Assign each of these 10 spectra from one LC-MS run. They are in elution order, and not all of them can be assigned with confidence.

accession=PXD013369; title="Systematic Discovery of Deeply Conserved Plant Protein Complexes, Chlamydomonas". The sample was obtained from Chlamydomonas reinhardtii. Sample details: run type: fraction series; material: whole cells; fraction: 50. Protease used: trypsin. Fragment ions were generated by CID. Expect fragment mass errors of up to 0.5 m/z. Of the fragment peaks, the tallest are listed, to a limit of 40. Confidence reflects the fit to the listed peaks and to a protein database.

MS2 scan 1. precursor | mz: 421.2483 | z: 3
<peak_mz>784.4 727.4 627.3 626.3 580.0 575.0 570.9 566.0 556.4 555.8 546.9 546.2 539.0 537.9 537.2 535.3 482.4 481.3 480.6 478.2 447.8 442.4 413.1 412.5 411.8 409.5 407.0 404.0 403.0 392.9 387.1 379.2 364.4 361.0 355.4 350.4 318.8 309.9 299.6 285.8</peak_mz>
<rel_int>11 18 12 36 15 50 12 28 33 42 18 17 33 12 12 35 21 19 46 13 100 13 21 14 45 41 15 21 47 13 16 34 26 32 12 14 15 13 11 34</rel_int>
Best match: no reliable match

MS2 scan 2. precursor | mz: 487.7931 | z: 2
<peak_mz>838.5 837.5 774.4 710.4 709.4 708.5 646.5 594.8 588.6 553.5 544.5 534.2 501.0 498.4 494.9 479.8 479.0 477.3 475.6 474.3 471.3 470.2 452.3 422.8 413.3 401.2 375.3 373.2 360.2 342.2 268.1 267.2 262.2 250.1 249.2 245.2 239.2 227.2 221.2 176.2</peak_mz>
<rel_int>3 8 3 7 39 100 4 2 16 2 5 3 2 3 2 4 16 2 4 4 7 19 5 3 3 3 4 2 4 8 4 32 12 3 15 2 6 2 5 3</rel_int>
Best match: HEPLPLLR
Confidence in the match: 0.45
Identified fragments:
- 401.2: y3+
- 498.4: y4+
- 708.5: y6+
- 837.5: y7+
- 267.2: b2+
- 477.3: b4+
- 249.2: b2-H2O+
- 479.0: precursor-H2O++
- 709.4: y6+ 13C
- 838.5: y7+ 13C

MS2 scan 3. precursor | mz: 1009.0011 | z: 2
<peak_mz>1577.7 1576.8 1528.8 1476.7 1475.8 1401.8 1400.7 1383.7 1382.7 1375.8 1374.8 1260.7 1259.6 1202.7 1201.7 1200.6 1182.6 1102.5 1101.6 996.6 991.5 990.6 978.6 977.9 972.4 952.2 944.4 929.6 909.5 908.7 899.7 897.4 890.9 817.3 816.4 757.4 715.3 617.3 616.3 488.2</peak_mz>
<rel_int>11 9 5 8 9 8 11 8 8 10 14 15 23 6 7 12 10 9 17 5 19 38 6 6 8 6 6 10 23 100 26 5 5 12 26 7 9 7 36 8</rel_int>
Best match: unidentified

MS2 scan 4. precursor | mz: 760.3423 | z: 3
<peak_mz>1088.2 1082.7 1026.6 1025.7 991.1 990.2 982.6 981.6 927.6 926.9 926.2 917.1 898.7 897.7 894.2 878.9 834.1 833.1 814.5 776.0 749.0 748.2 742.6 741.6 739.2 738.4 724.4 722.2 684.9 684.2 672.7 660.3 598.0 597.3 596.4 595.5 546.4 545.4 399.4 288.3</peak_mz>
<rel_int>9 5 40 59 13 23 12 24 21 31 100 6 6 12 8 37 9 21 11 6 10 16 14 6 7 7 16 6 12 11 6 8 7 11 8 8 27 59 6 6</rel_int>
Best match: unidentified

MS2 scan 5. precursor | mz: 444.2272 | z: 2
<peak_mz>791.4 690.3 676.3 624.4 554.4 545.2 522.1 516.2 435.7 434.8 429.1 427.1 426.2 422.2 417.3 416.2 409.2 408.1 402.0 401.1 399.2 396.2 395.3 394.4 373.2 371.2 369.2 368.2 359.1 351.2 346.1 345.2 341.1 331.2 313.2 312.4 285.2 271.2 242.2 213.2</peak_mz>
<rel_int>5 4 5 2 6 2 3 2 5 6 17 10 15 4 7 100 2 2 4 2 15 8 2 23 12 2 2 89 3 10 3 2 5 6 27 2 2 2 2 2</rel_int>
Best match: none found

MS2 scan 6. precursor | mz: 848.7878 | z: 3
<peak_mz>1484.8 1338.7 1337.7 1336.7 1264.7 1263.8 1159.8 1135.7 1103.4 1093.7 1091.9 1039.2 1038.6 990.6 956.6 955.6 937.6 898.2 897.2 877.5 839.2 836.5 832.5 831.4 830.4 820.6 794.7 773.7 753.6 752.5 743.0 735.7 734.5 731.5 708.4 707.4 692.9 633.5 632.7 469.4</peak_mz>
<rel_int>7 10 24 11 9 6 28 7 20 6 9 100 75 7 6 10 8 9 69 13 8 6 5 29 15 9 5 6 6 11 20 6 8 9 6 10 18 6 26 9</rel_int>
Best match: LLLEPSVPWITC(cam)PPALMVHSAGR
Confidence in the match: 0.90
Identified fragments:
- 1038.6: y10+
- 1135.7: y11+
- 897.2: y16++
- 692.9: y19+++
- 1103.4: y20++
- 1159.8: y21++
- 773.7: y21+++
- 469.4: b4+
- 752.5: b7+
- 937.6: y17-H2O++
- 734.5: b7-H2O+
- 753.6: b7+ 13C

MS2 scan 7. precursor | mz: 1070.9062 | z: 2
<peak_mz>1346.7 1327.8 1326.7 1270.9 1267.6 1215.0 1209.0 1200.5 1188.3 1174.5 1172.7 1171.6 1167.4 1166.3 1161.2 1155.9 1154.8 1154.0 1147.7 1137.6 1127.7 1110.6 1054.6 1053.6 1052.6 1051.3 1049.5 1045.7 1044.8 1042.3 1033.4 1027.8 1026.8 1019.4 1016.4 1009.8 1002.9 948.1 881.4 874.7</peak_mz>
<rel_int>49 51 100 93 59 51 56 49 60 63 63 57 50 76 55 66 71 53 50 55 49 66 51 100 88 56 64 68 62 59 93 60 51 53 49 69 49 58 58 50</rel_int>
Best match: none found

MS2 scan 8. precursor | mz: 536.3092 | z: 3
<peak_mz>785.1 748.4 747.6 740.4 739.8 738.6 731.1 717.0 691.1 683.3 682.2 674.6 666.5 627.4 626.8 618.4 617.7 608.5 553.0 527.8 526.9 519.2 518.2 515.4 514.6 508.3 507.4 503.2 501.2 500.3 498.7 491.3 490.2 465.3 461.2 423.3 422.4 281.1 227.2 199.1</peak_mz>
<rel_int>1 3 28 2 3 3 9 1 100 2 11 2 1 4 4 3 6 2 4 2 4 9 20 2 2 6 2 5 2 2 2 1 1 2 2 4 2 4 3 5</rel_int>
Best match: no confident match

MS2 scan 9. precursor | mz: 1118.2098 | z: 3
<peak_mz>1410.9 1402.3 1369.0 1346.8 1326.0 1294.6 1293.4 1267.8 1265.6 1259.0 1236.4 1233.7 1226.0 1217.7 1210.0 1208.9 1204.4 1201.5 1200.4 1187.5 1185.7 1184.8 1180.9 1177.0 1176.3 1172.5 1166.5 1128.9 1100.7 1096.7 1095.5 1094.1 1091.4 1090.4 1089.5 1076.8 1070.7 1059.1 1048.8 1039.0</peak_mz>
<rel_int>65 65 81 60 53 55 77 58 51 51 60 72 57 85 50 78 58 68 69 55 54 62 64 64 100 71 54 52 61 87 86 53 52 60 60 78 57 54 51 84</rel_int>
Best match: no reliable match

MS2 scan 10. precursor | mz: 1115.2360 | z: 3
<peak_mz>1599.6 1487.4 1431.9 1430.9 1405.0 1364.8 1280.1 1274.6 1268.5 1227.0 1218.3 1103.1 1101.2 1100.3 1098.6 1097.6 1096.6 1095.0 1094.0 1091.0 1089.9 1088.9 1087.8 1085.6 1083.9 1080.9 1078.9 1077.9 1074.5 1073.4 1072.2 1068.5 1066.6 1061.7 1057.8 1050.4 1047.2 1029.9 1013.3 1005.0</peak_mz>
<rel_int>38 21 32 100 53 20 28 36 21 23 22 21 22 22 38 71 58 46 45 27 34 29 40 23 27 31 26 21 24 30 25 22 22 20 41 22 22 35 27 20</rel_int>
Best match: GITVLPDIYTNGGGVTVSFFEWVQNLQNFK
Confidence in the match: 0.35
Identified fragments:
- 1050.4: y18++
- 1078.9: y19++
- 1268.5: y22++
- 1430.9: y25++
- 1487.4: y26++
- 1405.0: b26++
- 1218.3: b23-H2O++
- 1599.6: b29++ or y12+